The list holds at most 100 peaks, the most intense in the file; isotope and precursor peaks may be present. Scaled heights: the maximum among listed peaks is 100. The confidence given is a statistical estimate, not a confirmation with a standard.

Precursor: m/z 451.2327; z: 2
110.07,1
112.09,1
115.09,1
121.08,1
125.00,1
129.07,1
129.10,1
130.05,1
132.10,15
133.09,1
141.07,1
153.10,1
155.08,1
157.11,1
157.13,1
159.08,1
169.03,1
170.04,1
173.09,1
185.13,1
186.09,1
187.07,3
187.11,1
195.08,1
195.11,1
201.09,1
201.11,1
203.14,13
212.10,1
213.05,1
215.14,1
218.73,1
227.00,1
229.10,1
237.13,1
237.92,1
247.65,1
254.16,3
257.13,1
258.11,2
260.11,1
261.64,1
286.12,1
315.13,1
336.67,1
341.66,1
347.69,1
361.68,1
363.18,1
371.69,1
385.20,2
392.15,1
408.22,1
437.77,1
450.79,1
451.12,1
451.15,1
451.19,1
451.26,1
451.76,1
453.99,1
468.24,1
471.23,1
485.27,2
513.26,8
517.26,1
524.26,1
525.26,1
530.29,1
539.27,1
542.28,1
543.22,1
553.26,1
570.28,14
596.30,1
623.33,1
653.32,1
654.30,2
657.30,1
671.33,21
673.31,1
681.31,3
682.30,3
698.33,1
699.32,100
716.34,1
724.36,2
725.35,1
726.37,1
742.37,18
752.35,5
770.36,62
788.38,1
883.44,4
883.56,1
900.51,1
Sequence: RPMGAGEAL (prob. 99%)
Formula: C37H64N12O12S
Explained intensity: 89%
From protein: Interleukin enhancer-binding factor 3 (ILF3, Q12906)
Residues: 264-272
Organism: Homo sapiens
Measured neutral mass: 900.451 Da
Order not shown by the fragments: R1-P2, G4-A5
Fragment annotation: b7 (699.32) | b8 (770.36) | a7 (671.33) | a8 (742.37) | y1 (132.10) | b6 (570.28) | y2 (203.14) | b5 (513.26) | b8-H2O (752.35) | b2 (254.16) | internal GE (187.07) | b7-NH3 (682.30) | b7-H2O (681.31) | a5 (485.27) | internal AGE (258.11) | b3 (385.20) | internal EA (201.09) | b6-NH3 (553.26) | b2-NH3 (237.13) | internal PM-CO (201.11) | y2-H2O (185.13) | internal GAGE (315.13) | internal PMGAGE (543.22) | internal GAG (186.09) | y6 (517.26) | internal GA (129.07) | internal PM (229.10) | internal GE-CO (159.08) | internal EA-CO (173.09) | internal MGA (260.11) | b5++ (257.13) | internal PMG (286.12) | immonium R-NH3 (112.09)

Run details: The sample comes from Homo sapiens. The sample: material: primary tumor tissue (colon); clinical group: colorectal adenocarcinoma; extract: HLA class I peptides (W6/32 immunoprecipitation). Was there a digestion step? No, the peptides were measured without protease treatment. The instrument was Orbitrap Ascend.